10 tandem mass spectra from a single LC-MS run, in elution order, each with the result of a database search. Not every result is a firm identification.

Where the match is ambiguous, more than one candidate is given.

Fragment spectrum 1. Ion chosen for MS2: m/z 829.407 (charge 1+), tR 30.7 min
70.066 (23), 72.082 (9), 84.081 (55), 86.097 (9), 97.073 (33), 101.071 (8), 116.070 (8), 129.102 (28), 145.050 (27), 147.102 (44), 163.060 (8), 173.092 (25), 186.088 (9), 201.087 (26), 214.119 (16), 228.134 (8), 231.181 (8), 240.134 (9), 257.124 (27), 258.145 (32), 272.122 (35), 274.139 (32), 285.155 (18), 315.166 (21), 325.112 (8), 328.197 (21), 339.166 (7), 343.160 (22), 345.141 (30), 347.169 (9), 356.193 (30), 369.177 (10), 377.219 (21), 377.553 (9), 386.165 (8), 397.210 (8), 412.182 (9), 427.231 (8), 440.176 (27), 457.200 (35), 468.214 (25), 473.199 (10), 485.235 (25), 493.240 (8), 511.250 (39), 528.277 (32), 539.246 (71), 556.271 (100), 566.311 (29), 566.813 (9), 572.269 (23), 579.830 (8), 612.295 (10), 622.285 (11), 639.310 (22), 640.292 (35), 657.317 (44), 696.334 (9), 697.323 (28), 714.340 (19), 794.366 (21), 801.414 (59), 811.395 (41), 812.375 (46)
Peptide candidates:
* AEAANVTGP - confident, 98%
Modifications: none | Calculated monoisotopic mass: 828.3977 Da
Assigned peaks: b(6) = 556.271; b(6)-17 = 539.246; precursor-17 = 812.375; b(7) = 657.317; precursor-18 = 811.395; b(7)-17 = 640.292; b(5) = 457.200; b(3) = 272.122; a(6) = 528.277; int(VTG) = 258.145; y(3) = 274.139; int(AANV) = 356.193; b(5)-17 = 440.176; int(AAN) = 257.124; b(2) = 201.087; y(2) = 173.092; imm P = 70.066; b(4) = 343.160; b(7)-18 = 639.310; a(4) = 315.166; b(8) = 714.340; int(ANV) = 285.155; int(NV) = 214.119; y(7)-17 = 612.295; imm V = 72.082; int(AN) = 186.088; b(8)-18 = 696.334; int(VTG-18) = 240.134; y(1) = 116.070; int(EAAN) = 386.165

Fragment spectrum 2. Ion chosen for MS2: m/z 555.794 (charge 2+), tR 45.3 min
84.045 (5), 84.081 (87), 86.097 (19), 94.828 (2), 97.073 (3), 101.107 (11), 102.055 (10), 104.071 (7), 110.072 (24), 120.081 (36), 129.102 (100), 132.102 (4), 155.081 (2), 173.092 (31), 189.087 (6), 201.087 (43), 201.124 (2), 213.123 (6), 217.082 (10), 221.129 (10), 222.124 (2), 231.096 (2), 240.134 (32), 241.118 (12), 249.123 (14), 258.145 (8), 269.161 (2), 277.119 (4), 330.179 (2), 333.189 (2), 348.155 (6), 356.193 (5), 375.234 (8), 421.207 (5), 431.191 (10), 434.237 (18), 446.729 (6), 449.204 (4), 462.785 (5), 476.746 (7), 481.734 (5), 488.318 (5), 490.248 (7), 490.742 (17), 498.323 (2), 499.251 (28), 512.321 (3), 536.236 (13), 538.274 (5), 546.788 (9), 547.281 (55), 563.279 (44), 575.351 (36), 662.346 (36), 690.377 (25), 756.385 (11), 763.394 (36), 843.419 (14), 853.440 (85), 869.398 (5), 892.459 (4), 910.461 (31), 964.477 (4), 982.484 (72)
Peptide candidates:
* KEYDSISRL - probable, 85%
* KEYDSIRSL - unlikely, 10%
Modifications: none | Calculated monoisotopic mass: 1109.5717 Da
Assigned peaks, assuming the first: imm K-17 = 84.081; y(7) = 853.440; y(8) = 982.484; precursor-17^2 = 547.281; y(5) = 575.351; b(2)-18 = 240.134; y(6) = 690.377; imm L/I = 86.097; b(4) = 536.236; b(2)-17 = 241.118; a(1) = 101.107; imm E = 102.055; precursor-18^2 = 546.788; b(2) = 258.145; y(3) = 375.234; b(8)^2 = 490.248; imm E-18 = 84.045; y(4) = 488.318; b(3) = 421.207; b(8)-17^2 = 481.734; y(8)-18 = 964.477; y(1) = 132.102
Likely interfering peptide: AEFTVETRSA (2+), giving b(2) = 201.087; y(3) = 333.189; b(3) = 348.155; y(4) = 434.237; b(4) = 449.204; y(5) = 563.279; y(6) = 662.346; y(7) = 763.394; y(8) = 910.461

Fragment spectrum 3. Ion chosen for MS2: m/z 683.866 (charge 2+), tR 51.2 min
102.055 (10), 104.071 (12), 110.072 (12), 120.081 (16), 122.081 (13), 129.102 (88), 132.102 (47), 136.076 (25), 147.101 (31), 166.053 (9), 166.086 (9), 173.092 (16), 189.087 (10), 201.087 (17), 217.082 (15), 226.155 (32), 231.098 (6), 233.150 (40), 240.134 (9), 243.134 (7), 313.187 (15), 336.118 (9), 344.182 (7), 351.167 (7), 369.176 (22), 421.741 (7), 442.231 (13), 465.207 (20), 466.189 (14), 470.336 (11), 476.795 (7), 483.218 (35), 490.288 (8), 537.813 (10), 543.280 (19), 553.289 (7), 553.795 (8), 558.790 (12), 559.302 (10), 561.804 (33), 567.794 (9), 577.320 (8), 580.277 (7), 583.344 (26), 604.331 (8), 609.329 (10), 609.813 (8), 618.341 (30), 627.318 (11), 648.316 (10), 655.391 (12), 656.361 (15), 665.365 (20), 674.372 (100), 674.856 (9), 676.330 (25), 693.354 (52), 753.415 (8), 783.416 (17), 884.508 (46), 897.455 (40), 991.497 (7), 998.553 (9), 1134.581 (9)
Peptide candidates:
* (pyro)-QEKNPLPSKETI - confident, 99%
Modifications: cyclisation to pyroglutamate on the N-terminus | Calculated monoisotopic mass: 1365.7140 Da
Assigned peaks: y(6) = 674.372; b(6) = 693.354; y(1) = 132.102; y(8) = 884.508; y(2) = 233.150; b(4) = 483.218; b(6)-17 = 676.330; b(3) = 369.176; a(6) = 665.365; b(4)-18 = 465.207; int(PSKET) = 543.280; y(6)-18 = 656.361; int(PSK) = 313.187; b(4)-17 = 466.189; int(PSKE) = 442.231; b(10)-18^2 = 558.790; imm E = 102.055; y(9) = 998.553; precursor-18^2 = 674.856; b(10)^2 = 567.794; b(10) = 1134.581; y(5) = 577.320; y(4) = 490.288; b(3)-18 = 351.167; y(3)-18 = 344.182; b(5) = 580.277; int(ET) = 231.098

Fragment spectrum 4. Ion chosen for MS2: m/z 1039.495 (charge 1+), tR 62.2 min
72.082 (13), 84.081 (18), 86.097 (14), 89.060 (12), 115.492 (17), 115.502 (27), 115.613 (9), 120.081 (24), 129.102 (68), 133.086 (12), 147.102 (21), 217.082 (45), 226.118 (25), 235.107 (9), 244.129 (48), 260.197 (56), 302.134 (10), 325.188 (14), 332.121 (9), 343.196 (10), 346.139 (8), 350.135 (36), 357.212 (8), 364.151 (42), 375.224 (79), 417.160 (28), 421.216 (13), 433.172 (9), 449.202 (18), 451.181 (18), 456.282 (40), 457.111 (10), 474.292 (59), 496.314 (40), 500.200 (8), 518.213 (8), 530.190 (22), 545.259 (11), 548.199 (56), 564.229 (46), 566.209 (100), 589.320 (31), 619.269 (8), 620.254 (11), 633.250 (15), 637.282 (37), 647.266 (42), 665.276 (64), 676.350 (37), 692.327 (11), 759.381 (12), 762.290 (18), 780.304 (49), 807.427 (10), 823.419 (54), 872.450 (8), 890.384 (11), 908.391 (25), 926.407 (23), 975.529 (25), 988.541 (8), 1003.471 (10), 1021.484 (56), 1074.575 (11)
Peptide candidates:
* SEFSDVDKL - confident, 99%
Modifications: none | Calculated monoisotopic mass: 1038.4870 Da
Assigned peaks: b(5) = 566.209; y(3) = 375.224; b(6) = 665.276; y(4) = 474.292; precursor-18 = 1021.484; b(5)-18 = 548.199; y(2) = 260.197; y(7) = 823.419; b(7) = 780.304; int(DK) = 244.129; b(2) = 217.082; b(3) = 364.151; b(6)-18 = 647.266; y(4)-18 = 456.282; y(6) = 676.350; a(6) = 637.282; int(FSD) = 350.135; y(5) = 589.320; int(SDVD) = 417.160; b(8) = 908.391; imm F = 120.081; b(4) = 451.181; b(7)-18 = 762.290; imm K-17 = 84.081; int(FSDV) = 449.202; imm L/I = 86.097; imm V = 72.082; b(8)-18 = 890.384; int(VDK) = 343.196; int(SDV) = 302.134; int(FSD-18) = 332.121; int(FS) = 235.107; b(4)-18 = 433.172; y(3)-18 = 357.212

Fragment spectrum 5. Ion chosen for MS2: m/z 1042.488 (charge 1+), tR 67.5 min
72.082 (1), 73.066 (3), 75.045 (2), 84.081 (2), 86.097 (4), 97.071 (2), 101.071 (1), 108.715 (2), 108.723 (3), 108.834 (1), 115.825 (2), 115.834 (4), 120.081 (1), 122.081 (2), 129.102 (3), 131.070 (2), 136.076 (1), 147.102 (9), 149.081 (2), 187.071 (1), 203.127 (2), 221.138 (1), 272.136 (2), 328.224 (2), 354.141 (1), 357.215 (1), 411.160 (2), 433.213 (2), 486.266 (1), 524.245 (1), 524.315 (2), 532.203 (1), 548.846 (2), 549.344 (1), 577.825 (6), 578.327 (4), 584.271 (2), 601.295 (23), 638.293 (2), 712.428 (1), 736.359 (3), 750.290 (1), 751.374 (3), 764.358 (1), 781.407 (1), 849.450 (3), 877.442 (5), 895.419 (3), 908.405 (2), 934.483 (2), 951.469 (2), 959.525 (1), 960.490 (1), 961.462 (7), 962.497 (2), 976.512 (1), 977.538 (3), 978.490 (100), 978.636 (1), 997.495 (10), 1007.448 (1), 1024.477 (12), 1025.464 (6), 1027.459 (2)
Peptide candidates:
* RDLTDYLM(ox) - probable, 95%
Modifications: oxidation on M8 | Calculated monoisotopic mass: 1041.4801 Da
Assigned peaks: precursor-64 = 978.490; b(5) = 601.295; precursor-18 = 1024.477; precursor-17 = 1025.464; b(7) = 877.442; imm L/I = 86.097; a(6) = 736.359; a(7) = 849.450; b(2) = 272.136; b(5)-17 = 584.271; b(6) = 764.358; b(4) = 486.266; imm Y = 136.076

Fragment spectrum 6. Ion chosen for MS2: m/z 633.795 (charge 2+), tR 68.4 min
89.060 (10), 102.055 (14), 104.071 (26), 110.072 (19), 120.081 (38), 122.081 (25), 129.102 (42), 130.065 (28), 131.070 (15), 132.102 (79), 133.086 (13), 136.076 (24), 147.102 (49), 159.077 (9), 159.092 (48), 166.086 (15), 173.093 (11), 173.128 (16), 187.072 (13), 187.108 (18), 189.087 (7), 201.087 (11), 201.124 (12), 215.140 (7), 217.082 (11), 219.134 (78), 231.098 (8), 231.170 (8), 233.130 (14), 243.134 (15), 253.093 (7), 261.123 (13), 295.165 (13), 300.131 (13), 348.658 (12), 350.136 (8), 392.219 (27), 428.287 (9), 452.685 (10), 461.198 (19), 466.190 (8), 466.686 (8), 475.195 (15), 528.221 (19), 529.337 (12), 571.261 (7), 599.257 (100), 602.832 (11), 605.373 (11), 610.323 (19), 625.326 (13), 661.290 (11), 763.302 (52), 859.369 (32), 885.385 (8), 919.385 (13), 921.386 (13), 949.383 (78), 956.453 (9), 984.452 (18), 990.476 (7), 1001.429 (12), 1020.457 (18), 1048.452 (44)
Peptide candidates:
* REM(ox)ESNWVSL - probable, 90%
Modifications: oxidation on M3 | Calculated monoisotopic mass: 1265.5710 Da
Assigned peaks: y(1) = 132.102; y(2) = 219.134; b(7) = 949.383; b(6) = 763.302; imm W = 159.092; b(8) = 1048.452; b(8)-64 = 984.452; a(8) = 1020.457; b(7)^2 = 475.195; imm E = 102.055; a(7) = 921.386; y(2)-18 = 201.124; b(7)-64 = 885.385; b(7)-17^2 = 466.686; b(7)-18^2 = 466.190

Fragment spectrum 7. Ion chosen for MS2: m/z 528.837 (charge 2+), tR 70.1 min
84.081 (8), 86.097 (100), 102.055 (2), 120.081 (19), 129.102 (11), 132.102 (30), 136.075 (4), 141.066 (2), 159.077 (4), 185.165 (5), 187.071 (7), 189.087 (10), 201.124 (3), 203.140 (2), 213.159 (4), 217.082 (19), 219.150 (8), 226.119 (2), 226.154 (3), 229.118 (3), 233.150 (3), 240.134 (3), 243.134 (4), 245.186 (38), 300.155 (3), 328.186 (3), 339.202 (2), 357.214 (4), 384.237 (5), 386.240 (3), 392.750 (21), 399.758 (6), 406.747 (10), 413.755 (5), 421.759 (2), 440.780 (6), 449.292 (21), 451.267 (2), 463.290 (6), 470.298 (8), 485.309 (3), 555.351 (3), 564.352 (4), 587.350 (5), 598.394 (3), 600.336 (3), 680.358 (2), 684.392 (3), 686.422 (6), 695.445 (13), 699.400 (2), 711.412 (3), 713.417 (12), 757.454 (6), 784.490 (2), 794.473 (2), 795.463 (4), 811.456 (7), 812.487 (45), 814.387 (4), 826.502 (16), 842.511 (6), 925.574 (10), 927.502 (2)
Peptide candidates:
* KEKVDLVLL - confident, 99%
Modifications: none | Calculated monoisotopic mass: 1055.6590 Da
Assigned peaks: imm L/I = 86.097; b(7) = 812.487; y(2) = 245.186; y(1) = 132.102; b(6) = 713.417; b(7)^2 = 406.747; b(8) = 925.574; imm K-17 = 84.081; b(8)^2 = 463.290; int(LV-28) = 185.165; int(LV) = 213.159; b(7)-17 = 795.463; b(6)^2 = 357.214; b(5) = 600.336; int(DL) = 229.118; b(4) = 485.309; b(2)-18 = 240.134; int(DL-28) = 201.124; int(VDL) = 328.186; b(3) = 386.240; a(7) = 784.490; b(7)-18 = 794.473; imm E = 102.055
Likely interfering peptide: SEFPKPQIL (2+), giving b(2) = 217.082; y(4) = 470.298; y(5) = 598.394; y(6) = 695.445; y(7) = 842.511

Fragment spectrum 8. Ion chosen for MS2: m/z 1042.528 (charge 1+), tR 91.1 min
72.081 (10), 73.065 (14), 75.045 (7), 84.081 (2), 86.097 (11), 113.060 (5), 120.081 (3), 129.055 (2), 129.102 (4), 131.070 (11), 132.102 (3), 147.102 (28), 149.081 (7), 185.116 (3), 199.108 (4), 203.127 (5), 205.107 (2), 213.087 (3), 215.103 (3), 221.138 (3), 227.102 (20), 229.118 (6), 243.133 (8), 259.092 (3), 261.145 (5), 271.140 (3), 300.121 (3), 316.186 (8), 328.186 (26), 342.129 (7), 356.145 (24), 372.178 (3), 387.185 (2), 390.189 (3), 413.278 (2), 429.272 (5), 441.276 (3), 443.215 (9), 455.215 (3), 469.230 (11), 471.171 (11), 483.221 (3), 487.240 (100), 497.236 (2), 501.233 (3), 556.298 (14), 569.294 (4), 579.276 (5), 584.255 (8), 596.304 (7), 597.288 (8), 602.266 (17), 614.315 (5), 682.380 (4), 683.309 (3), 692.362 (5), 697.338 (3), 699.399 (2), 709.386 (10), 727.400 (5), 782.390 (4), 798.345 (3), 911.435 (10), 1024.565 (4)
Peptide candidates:
* IDVLDPEEL - confident, 99%
Modifications: none | Calculated monoisotopic mass: 1041.5230 Da
Assigned peaks: y(4) = 487.240; b(3) = 328.186; int(PEE) = 356.145; int(PE) = 227.102; y(5) = 602.266; b(5) = 556.298; y(4)-18 = 469.230; int(DPEE) = 471.171; imm L/I = 86.097; imm V = 72.081; b(8) = 911.435; int(DVLD) = 443.215; y(2)-18 = 243.133; y(5)-18 = 584.255; int(DPE) = 342.129; b(2) = 229.118; y(2) = 261.145; b(7) = 782.390; int(PE-28) = 199.108; y(1) = 132.102; int(LDPE) = 455.215; y(3)-18 = 372.178; int(DV) = 215.103; y(3) = 390.189; y(6)-18 = 697.338; int(DP) = 213.087; int(EE) = 259.092

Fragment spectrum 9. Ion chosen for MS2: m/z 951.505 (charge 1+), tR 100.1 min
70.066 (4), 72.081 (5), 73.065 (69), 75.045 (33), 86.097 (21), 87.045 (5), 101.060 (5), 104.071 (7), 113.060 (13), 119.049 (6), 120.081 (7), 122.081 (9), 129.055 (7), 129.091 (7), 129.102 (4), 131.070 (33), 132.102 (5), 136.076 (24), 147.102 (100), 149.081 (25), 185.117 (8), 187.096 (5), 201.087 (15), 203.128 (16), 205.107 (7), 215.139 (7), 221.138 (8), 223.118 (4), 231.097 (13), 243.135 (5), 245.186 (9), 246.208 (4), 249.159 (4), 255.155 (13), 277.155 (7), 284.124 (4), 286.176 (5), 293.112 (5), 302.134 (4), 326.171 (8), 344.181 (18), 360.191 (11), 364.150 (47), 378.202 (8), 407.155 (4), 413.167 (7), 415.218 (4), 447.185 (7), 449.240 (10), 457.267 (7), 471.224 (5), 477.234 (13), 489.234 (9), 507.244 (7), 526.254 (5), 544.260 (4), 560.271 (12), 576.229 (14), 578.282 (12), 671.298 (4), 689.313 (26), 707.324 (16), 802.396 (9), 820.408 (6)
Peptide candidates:
* AEYLTELL - likely, 75%
* YLTEAELI - unlikely, 15%
Assigned peaks, assuming the first: b(3) = 364.150; b(6)-18 = 689.313; imm Y = 136.076; imm L/I = 86.097; int(LTE) = 344.181; b(6) = 707.324; b(2) = 201.087; b(4) = 477.234; b(5)-18 = 560.271; b(5) = 578.282; int(YLT-18) = 360.191; a(4) = 449.240; y(2) = 245.186; b(7)-18 = 802.396; int(YLT) = 378.202; int(LTE-18) = 326.171; y(4)-18 = 457.267; int(EYLT) = 507.244; b(7) = 820.408; y(1) = 132.102

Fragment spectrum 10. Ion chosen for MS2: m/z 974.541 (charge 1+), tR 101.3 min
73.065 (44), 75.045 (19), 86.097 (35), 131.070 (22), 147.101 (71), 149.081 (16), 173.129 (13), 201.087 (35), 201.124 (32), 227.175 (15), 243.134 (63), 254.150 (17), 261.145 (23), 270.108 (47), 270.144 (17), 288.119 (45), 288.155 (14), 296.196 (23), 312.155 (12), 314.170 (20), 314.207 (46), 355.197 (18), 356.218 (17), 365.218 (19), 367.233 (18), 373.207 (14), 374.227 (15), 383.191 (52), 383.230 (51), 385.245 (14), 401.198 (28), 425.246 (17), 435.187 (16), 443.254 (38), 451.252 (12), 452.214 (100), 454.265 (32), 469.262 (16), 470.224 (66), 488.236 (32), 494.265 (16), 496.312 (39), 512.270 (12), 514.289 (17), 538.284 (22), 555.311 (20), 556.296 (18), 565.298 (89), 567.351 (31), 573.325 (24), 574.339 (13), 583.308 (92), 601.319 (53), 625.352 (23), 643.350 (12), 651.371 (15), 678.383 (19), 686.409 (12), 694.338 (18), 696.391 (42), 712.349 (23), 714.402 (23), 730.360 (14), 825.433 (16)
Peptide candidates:
* AESISLLEL - confident, 99%
Modifications: none | Calculated monoisotopic mass: 973.5332 Da
Assigned peaks: b(6)-18 = 583.308; b(5)-18 = 470.224; y(2)-18 = 243.134; b(6) = 601.319; b(4)-18 = 383.191; int(ISL) = 314.207; b(3) = 288.119; b(7)-18 = 696.391; imm L/I = 86.097; b(2) = 201.087; b(5) = 488.236; b(4) = 401.198; a(6) = 573.325; b(7) = 714.402; y(2) = 261.145; int(ISL-18) = 296.196; y(3)-18 = 356.218; int(SIS-18) = 270.144; b(8)-18 = 825.433; y(3) = 374.227; int(SIS) = 288.155; a(4) = 373.207; y(5) = 574.339; a(7) = 686.409

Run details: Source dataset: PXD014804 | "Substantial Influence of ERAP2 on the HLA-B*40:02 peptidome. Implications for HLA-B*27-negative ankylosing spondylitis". Organism: Homo sapiens. Sample details: strain: HMy2.C1R transfected with HLA-B*40:02; material: B lymphoblastoid cells; extract: HLA class I-bound peptides (W6/32 immunoaffinity, acid elution). The samples were not digested with a protease. Instrument: Q Exactive; fragmentation: HCD.